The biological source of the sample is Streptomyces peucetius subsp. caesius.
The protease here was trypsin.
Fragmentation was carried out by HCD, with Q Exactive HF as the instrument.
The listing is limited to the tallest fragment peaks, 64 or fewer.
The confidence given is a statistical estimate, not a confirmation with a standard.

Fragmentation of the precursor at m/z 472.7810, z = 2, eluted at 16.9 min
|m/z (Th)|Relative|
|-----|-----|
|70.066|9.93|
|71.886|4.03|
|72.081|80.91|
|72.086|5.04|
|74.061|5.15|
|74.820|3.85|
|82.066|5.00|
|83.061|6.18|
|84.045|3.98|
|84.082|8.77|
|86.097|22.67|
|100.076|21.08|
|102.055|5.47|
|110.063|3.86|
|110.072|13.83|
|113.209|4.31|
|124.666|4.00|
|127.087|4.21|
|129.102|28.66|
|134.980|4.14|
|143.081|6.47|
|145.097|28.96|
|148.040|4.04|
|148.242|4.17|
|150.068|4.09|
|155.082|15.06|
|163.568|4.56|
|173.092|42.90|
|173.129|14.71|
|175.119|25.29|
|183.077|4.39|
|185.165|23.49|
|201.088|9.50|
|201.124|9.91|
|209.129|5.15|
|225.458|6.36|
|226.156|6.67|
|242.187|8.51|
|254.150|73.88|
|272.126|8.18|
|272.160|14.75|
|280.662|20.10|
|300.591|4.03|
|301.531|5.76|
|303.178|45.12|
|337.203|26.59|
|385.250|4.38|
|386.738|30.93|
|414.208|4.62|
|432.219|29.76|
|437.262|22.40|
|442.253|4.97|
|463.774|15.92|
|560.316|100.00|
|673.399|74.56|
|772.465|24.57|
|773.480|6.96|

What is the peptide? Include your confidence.
ATVIKEQR
Confidence: confident

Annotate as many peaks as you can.
72.081 [imm(V)]; 74.061 [imm(T)]; 84.045 [imm(E-H2O)]; 84.082 [imm(K-NH3)]; 86.097 [imm(L/I)]; 102.055 [imm(E)]; 145.097 [a2]; 155.082 [b2-H2O]; 173.092 [b2]; 173.129 [int. TV-CO]; 175.119 [y1]; 201.124 [int. TV]; 242.187 [int. IK]; 254.150 [b3-H2O]; 272.160 [b3]; 280.662 [y4²⁺]; 303.178 [y2]; 337.203 [y5²⁺]; 386.738 [y6²⁺]; 414.208 [y3-H2O]; 432.219 [y3]; 437.262 [y7²⁺]; 463.774 [precursor-H2O²⁺]; 560.316 [y4]; 673.399 [y5]; 772.465 [y6]

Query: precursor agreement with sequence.
We calculate m/z 472.7798, so the error is +2.5 ppm.

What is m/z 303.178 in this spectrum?
The peak at m/z 303.178 belongs to y2, i.e. the last 2 residues (QR), charge 1+.

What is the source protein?
Superoxide dismutase, Ni (sodN, A0ABY6IBF2), residues 54 to 61.

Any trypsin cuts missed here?
The number of missed sites is 1: after K5.